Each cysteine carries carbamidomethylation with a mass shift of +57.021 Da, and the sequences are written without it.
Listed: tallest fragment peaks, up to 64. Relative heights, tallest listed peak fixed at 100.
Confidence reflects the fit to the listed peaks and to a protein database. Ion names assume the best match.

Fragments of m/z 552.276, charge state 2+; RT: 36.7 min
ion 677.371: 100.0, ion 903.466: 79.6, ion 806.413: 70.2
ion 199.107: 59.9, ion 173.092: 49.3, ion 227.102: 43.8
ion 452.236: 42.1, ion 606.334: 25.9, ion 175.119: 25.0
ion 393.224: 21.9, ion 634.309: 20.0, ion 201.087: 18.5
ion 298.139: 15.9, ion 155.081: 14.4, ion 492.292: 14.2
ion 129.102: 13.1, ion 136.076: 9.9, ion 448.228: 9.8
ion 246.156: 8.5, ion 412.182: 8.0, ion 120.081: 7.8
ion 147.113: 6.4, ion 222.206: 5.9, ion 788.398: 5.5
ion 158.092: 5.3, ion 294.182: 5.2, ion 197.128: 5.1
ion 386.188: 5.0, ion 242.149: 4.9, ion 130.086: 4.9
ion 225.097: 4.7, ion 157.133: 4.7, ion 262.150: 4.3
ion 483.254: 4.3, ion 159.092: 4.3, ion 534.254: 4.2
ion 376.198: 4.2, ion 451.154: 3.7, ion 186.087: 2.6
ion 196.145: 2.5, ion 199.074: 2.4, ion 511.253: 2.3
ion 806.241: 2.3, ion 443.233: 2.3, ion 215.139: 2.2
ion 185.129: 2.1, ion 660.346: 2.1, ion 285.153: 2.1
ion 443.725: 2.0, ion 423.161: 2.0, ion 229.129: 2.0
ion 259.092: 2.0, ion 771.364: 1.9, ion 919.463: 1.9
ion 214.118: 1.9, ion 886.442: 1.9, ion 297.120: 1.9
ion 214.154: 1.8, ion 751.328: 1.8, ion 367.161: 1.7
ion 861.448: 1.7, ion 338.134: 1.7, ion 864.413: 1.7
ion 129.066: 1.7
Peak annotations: y1 at 175.119, y2 at 246.156, y3 at 393.224, y4 at 492.292, y5 at 606.334, y6 at 677.371, y7 at 806.413, y8 at 903.466, y8^2 at 452.236, b2 at 201.087, b3 at 298.139, y1-NH3 at 158.092, y2-NH3 at 229.129, y3-NH3 at 376.198, y6-NH3 at 660.346, y7-H2O at 788.398, y8-NH3 at 886.442, y8-H2O^2 at 443.233, y8-NH3^2 at 443.725, a2 at 173.092, internal-AN at 186.087, internal-EP-CO at 199.107, internal-NV at 214.118, internal-EP at 227.102, internal-ANV at 285.153, internal-PEAN at 412.182, internal-PEANV at 511.253, F immonium at 120.081
Candidate sequences:
* AEPEANVFAR - almost certain
Formula: C48H74N14O16; Protein: Beta-gamma crystallin domain containing 3 (Crybg3, A0A338P6N4); Location: 1566-1575; Protein's organism: Mus musculus; Order taken from the database: A1-E2

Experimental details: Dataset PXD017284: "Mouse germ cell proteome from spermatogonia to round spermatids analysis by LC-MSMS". Sample origin: Mus musculus. Recorded for this sample: material: male germ cells; time: round spermatids; fraction: fraction 1. Protein cleavage by trypsin. MS/MS on Q Exactive HF, fragmentation by HCD.